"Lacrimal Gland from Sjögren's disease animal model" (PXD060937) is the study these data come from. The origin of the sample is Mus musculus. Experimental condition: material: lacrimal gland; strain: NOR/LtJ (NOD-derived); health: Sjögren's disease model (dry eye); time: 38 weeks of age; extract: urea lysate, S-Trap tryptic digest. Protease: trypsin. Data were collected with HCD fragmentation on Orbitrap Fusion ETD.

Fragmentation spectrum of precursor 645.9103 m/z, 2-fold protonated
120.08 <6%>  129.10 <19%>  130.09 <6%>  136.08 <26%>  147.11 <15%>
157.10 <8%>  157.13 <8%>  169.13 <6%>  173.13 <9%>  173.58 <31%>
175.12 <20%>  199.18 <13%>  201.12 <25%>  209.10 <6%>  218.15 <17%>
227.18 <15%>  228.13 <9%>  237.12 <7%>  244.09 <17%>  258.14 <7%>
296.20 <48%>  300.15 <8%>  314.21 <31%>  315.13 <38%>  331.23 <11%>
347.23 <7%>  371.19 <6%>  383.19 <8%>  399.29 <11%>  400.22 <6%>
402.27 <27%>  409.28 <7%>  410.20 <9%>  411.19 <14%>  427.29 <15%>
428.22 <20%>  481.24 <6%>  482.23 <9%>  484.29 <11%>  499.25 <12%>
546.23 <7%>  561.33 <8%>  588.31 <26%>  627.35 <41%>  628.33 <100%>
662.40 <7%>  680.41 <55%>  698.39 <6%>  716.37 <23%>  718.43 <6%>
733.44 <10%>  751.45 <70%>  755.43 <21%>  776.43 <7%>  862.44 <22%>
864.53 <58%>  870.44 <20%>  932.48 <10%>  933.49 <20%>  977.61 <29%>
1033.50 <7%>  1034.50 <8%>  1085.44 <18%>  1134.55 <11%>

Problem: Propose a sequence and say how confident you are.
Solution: LSILIAPVHTVK [99%]

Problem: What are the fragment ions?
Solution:
129.10 y1-H2O
130.09 y1-NH3
147.11 y1
173.13 a2
201.12 b2
296.20 b3-H2O
314.21 b3
347.23 y3
399.29 a4
409.28 b4-H2O
427.29 b4
484.29 y4
662.40 y6-H2O
680.41 y6
733.44 y7-H2O
751.45 y7
864.53 y8
977.61 y9

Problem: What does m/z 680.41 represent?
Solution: At m/z 680.41: y6, corresponding to the last 6 residues (PVHTVK), charge 1+.

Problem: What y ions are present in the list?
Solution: y1, y3, y4, y6, y7, y8 and y9.

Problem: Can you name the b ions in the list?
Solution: b2, b3 and b4.